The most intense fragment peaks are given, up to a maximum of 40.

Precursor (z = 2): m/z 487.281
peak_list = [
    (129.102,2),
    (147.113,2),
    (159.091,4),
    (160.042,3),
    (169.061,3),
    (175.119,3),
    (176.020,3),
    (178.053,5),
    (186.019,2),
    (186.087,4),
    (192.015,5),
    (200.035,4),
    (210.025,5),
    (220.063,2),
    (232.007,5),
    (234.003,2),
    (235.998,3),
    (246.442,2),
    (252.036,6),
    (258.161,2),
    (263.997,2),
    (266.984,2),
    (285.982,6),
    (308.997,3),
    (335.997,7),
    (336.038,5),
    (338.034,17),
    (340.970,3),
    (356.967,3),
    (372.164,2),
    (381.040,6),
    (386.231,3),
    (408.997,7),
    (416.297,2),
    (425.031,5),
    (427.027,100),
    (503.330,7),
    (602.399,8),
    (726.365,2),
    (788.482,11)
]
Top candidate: GQWVSLKR
ID confidence: 0.98
Modifications: none
Calculated mass: 972.5505 Da
Protein: Large ribosomal subunit protein eL21 (RpL21, Q9V9M7)
Taxon: Drosophila melanogaster
Measured neutral mass: 972.547 Da
Residues the ladder does not order: G1-Q2, L6-K7
Assignments:
788.48: y6
602.40: y5
503.33: y4
186.09: b2
159.09: imm. W
169.06: b2-17
175.12: y1
386.23: y6-17^2
372.16: b3
416.30: y3

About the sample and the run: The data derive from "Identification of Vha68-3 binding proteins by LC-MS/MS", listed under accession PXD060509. Source organism: Drosophila melanogaster. Recorded for this sample: strain: S2 cell line; material: cells; extract: anti-HA immunoprecipitate, in-gel digest. The peptides come from proteins digested with trypsin. Acquisition was done on Orbitrap Fusion Lumos. The peak lists were processed by MaxQuant, which moves fragments of known charge to their 1+ m/z.